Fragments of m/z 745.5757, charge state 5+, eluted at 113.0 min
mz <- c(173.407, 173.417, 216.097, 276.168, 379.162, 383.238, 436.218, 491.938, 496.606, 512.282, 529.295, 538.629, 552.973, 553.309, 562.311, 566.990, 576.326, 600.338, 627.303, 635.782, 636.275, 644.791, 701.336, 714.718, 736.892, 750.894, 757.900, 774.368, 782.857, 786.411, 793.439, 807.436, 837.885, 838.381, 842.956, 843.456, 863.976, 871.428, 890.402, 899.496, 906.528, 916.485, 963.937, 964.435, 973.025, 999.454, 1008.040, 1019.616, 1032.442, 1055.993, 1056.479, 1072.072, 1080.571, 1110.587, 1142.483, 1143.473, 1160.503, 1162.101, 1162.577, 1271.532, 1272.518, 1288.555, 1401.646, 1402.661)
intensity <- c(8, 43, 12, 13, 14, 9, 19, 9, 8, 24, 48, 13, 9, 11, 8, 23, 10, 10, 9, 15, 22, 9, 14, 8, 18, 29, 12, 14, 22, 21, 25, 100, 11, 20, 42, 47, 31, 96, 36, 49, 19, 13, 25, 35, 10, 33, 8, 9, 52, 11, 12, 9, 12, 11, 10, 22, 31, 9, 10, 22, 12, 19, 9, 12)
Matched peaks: 383.238 (y3 +HVK); 512.282 (y4 +E); 627.303 (y5 +D); 774.368 (y6 +F); 871.428 (y7 +P); 436.218 (y7^2); 1032.442 (y8 +C[Carboxymethyl]); 1160.503 (y9 +Q); 1288.555 (y10 +Q); 644.791 (y10^2); 1401.646 (y11 +L); 782.857 (y12^2 +Y); 890.402 (y14^2 +SQ); 963.937 (y15^2 +F); 999.454 (y16^2 +A); 1055.993 (y17^2 +I); 276.168 (b2 +FK); 750.894 (b13^2); 807.436 (b14^2 +L); 538.629 (b14^3); 863.976 (b15^2 +I); 576.326 (b15^3); 899.496 (b16^2 +A); 973.025 (b17^2 +F); 1080.571 (b19^2 +SQ); 1162.101 (b20^2 +Y); 1142.483 (y9-18); 1143.473 (y9-17); 1271.532 (y10-17); 635.782 (y10-18^2); 636.275 (y10-17^2); 837.885 (y13-18^2); 838.381 (y13-17^2); 1008.040 (b18-17^2); 1072.072 (b19-17^2); 216.097 (internal SQ); 379.162 (internal SQY); 964.435 (y15^2+i); 1402.661 (y11+i)
Proposed peptides:
1. FKDLGEEHFKGLVLIAFSQYLQQC[Carboxymethyl]PFDEHVK 0.99
PTMs: carboxymethylation on C24
Error: -0.6 ppm
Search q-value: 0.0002
Protein's organism: Bos taurus

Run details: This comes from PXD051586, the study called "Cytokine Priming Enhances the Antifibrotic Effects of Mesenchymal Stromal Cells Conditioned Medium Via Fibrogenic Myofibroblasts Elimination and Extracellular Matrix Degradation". organism=Homo sapiens. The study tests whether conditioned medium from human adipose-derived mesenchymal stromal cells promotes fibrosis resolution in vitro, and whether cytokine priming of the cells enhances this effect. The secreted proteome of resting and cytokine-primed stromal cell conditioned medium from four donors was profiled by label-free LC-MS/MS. Sample conditions: strain: adipose-derived mesenchymal stromal cells; material: conditioned medium; treatment: none (resting); extract: proteins retained on 3 kDa filter. The protease here was trypsin. The instrument was Orbitrap Fusion.